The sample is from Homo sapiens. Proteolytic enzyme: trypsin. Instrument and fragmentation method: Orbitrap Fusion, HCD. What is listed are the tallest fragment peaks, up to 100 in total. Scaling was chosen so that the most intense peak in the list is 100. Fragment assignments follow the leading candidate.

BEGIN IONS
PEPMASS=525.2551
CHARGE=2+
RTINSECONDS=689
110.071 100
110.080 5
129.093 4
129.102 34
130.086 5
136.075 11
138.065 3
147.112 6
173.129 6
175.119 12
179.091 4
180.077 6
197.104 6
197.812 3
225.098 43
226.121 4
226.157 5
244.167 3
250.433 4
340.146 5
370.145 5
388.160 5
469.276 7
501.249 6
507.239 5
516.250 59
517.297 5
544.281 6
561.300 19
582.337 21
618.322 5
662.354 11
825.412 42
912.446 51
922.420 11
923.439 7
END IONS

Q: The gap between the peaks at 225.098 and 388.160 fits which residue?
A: Between the peaks lies a gap of 163.062, matching tyrosine (Y), for which the residue mass is 163.063.

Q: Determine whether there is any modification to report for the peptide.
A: Negative.

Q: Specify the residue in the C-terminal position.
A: Arginine, written R.

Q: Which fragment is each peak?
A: {"110.071": "imm H", "516.250": "prec-H2O^2", "912.446": "y8", "225.098": "b2", "825.412": "y7", "561.300": "y5", "175.119": "y1", "662.354": "y6", "136.075": "imm Y", "197.104": "a2", "544.281": "y5-NH3", "388.160": "b3"}

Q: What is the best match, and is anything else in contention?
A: HSYTPTTSR (0.99)

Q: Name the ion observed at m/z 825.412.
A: The m/z 825.412 peak is y7, meaning the last 7 residues (YTPTTSR), charge 1+.

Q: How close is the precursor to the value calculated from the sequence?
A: m/z calculated: 525.2542. Resulting error: +1.8 ppm.